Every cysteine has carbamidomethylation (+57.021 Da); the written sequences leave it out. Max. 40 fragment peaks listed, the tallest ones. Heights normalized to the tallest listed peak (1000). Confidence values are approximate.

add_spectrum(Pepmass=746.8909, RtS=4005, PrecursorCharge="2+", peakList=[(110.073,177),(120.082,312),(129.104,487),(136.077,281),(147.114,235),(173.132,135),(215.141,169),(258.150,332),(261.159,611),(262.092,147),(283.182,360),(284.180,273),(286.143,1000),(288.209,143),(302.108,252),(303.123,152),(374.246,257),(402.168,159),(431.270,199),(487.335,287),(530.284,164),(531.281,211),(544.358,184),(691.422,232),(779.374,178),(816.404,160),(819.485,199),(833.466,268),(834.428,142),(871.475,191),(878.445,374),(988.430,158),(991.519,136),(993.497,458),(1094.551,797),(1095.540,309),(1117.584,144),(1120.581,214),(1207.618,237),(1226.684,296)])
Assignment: DGLLTCCSVLINK
Reliability: 99%
Mods: only the fixed ones | Theoretical neutral mass: 1491.7425 Da | Precursor mass error: +16.5 ppm | Protein's organism: Homo sapiens | Precursor neutral mass: 1491.767 Da | Stretches of unproven order: D1-L3, C7-V9
Fragment ions: y(1)-H2O = 129.104; y(1) = 147.114; a(3) = 258.150; y(2) = 261.159; b(3) = 286.143; y(3) = 374.246; y(4) = 487.335; y(7) = 833.466; b(9)-H2O = 988.430; y(8) = 993.497; y(9) = 1094.551

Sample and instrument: Species of origin: Homo sapiens. Conditions of this sample: strain: HK-2; material: cells. Digested with trypsin. How were the spectra acquired? On Q Exactive, using HCD.